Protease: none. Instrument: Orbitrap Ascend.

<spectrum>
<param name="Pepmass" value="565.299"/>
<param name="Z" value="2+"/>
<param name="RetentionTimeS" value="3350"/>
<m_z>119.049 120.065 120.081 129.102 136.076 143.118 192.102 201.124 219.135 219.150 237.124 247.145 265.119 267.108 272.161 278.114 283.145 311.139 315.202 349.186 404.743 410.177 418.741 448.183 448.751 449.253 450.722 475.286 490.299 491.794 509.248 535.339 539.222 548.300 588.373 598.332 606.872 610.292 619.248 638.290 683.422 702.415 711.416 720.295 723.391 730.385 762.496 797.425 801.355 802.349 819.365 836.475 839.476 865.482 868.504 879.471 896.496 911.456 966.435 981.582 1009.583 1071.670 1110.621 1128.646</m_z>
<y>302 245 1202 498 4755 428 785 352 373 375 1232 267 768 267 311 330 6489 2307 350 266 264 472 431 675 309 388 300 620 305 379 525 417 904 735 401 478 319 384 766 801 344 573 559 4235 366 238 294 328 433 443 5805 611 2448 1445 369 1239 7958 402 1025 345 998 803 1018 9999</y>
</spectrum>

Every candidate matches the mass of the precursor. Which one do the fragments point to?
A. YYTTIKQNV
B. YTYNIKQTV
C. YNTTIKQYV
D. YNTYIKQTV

YTYNIKQTV, labeled B.

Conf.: 99%
Fragment matches:
- 136.076: immonium Y
- 201.124: y2-H2O+
- 219.135: y2+
- 237.124: a2+
- 265.119: b2+
- 410.177: b3-H2O+
- 475.286: y4+
- 588.373: y5+
- 638.290: b5-NH3+
- 702.415: y6+
- 865.482: y7+
- 911.456: b7+
Looks chimeric with: YFVTGNHEY, charge 2, m/z 565.25; its peaks: b2+ 311.139, y3+ 448.183, y5+ 619.248, y6+ 720.295, y7+ 819.365, y8+ 966.435